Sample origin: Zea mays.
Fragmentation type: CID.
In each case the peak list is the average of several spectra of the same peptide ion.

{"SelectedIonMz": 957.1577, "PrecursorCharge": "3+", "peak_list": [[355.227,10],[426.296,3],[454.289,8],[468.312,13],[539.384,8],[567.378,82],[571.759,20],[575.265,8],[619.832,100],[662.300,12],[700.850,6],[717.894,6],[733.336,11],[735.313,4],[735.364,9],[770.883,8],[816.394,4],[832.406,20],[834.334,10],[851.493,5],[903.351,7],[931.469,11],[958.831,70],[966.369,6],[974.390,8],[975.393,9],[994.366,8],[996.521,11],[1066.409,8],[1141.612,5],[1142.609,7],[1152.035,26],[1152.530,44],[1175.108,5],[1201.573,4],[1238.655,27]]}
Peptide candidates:
- IQLLVPGETAC(+57.02)FAC(+57.02)APPLVVASGVDER (fairly confident, 90%)
Formula: C126H205N33O39S2 | Intensity explained: 68% | Backbone bonds with an ion: 12 of 26 | Order taken from the database: I1-L3, P6-F12, C14-A15, P17-L18, G23-R27
Peak assignments:
  619.832 y12 2+
  567.378 b5
  1152.530 y22 2+ M+1
  1238.655 y12
  1152.035 y22 2+
  832.406 y8
  468.312 b4
  662.300 y6
  733.336 y7
  931.469 y9
  355.227 b3
  735.364 y14 2+
  770.883 y15 2+
  454.289 internal QLLV
  539.384 a5
  575.265 y5
  1142.609 y11 M+1
  1141.612 y11
  1201.573 y23 2+